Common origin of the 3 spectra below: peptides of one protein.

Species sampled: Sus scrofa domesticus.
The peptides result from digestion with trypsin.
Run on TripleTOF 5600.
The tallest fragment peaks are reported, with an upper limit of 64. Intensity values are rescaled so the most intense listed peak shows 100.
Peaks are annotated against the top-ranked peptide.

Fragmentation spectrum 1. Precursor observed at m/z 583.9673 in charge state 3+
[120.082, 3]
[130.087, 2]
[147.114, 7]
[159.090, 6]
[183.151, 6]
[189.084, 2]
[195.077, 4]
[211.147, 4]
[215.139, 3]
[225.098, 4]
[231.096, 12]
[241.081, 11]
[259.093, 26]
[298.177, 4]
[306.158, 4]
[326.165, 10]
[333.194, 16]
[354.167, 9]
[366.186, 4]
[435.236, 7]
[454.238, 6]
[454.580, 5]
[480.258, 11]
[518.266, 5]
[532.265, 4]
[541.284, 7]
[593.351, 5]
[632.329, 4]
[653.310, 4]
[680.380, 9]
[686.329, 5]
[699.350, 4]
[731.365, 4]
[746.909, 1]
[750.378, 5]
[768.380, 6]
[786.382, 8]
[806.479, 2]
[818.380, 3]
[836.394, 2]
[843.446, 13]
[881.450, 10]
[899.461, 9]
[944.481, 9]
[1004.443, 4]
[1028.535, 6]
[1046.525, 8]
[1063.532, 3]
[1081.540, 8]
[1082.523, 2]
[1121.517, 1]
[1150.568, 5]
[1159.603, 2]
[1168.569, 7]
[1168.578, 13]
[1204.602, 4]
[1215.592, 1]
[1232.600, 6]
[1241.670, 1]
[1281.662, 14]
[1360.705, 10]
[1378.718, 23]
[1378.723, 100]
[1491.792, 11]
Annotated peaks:
- imm(F), 120.082
- y1-NH3+, 130.087
- y1+, 147.114
- imm(W), 159.090
- internal SH, 225.098
- a2+, 231.096
- b2-H2O+, 241.081
- b2+, 259.093
- internal PLS, 298.177
- y2+, 333.194
- b3-H2O+, 354.167
- internal PLSH, 435.236
- b8++, 454.238
- y3+, 480.258
- y8-H2O++, 532.265
- y8++, 541.284
- y4+, 593.351
- y10-H2O++, 632.329
- y5+, 680.380
- internal PLSHTY, 699.350
- y6+, 843.446
- y7+, 944.481
- y8-H2O+, 1063.532
- y8+, 1081.540
- y9-H2O+, 1150.568
- y9+, 1168.578
- y10+, 1281.662
- y11-H2O+, 1360.705
- y11+, 1378.718
- y12+, 1491.792
Candidate peptides:
- EEIPLSHTYSIFWK [99%]

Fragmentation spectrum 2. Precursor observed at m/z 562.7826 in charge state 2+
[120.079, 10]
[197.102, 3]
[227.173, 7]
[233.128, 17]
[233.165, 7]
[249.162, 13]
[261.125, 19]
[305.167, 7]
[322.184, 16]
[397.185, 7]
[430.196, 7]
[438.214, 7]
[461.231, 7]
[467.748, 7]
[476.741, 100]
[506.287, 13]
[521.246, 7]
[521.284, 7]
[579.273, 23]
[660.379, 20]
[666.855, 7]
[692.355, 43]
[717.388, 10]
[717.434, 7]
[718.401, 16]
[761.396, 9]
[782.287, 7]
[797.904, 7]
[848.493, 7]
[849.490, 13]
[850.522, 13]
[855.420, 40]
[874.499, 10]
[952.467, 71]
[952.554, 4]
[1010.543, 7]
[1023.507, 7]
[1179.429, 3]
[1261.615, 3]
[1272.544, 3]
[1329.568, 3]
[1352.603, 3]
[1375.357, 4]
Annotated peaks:
- internal PY-CO, 233.128
- internal PY, 261.125
- y7++, 476.741
- y4+, 579.273
- y5+, 692.355
- y6+, 855.420
- y7+, 952.467
- y8+, 1023.507
Candidate peptides:
- TAPYLSWMR [99%]

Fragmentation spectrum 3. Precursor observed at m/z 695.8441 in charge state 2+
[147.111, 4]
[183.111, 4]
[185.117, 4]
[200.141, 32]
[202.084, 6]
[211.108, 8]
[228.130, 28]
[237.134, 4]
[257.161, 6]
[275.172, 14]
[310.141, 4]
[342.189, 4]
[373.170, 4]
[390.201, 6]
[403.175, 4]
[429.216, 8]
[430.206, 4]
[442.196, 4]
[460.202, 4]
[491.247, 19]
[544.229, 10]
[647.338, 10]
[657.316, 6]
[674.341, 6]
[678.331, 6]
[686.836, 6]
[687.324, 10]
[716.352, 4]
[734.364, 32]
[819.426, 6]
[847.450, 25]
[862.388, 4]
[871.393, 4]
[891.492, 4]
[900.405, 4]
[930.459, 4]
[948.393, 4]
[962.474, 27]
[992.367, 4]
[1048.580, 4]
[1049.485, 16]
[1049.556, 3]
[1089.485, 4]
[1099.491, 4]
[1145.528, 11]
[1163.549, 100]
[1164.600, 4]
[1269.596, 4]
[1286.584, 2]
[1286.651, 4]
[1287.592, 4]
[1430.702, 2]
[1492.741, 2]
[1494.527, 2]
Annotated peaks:
- y1+, 147.111
- a2+, 200.141
- b2-NH3+, 211.108
- y2-H2O+, 257.161
- y2+, 275.172
- y3-NH3+, 373.170
- y3+, 390.201
- b4+, 429.216
- y4+, 491.247
- b5+, 544.229
- y6+, 647.338
- b6+, 657.316
- prec-H2O++, 686.836
- prec-NH3++, 687.324
- y7-H2O+, 716.352
- y7+, 734.364
- y8+, 847.450
- y9+, 962.474
- b11-NH3+, 1099.491
- y11-H2O+, 1145.528
- y11+, 1163.549
Candidate peptides:
- NLNSDISGVTDQK [99%]

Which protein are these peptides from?
Uncharacterized protein (A0A8D0IXJ1).

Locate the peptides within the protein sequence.
NLNSDISGVTDQK (76-88), EEIPLSHTYSIFWK (127-140), TAPYLSWMR (237-245).

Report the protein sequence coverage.
36 of 277 residues; coverage 13%.